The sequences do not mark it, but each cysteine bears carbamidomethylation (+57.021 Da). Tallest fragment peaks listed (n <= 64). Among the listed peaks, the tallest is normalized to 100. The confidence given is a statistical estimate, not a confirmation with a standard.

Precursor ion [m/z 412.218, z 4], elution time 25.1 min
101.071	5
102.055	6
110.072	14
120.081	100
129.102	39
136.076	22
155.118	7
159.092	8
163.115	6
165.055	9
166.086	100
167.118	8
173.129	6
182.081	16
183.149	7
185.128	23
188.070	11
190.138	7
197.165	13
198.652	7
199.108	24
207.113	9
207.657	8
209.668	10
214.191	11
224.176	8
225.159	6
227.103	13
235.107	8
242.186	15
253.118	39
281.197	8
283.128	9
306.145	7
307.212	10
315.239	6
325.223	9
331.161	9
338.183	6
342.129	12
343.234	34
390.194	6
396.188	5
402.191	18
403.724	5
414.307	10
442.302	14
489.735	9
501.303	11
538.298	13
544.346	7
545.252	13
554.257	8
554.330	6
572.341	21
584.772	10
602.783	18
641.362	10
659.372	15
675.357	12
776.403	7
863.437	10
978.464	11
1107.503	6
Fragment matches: {"102.055": "imm. E", "110.072": "imm. H", "136.076": "imm. Y", "163.115": "b3-H2O++", "182.081": "y1", "214.191": "a2", "224.176": "b2-H2O", "225.159": "b2-NH3", "242.186": "b2", "283.128": "y2", "315.239": "a3", "325.223": "b3-H2O", "338.183": "y5++", "342.129": "int PED", "343.234": "b3", "402.191": "y10+++", "414.307": "a4", "442.302": "b4", "489.735": "y8++", "538.298": "y4", "545.252": "y9-H2O++", "554.257": "y9++", "602.783": "y10++", "675.357": "y5", "776.403": "y6", "863.437": "y7", "978.464": "y8", "1107.503": "y9"}
Best candidate: KITVPEDSTHRVTY
Match probability: 99%
Modified residues: none; Molecular formula: C72H116N20O24; Calculated monoisotopic mass: 1644.8471 Da; Bonds covered: 11 of 13; Residues whose order the peaks leave open: K1-I2, R11-V12

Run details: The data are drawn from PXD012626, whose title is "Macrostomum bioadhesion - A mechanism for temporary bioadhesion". Taxon: Macrostomum lignano. Recorded for this sample: strain: DV1; material: adhesive footprints. Proteins were proteolysed with chymotrypsin. Peptides were fragmented with HCD and the spectra were recorded on Q Exactive.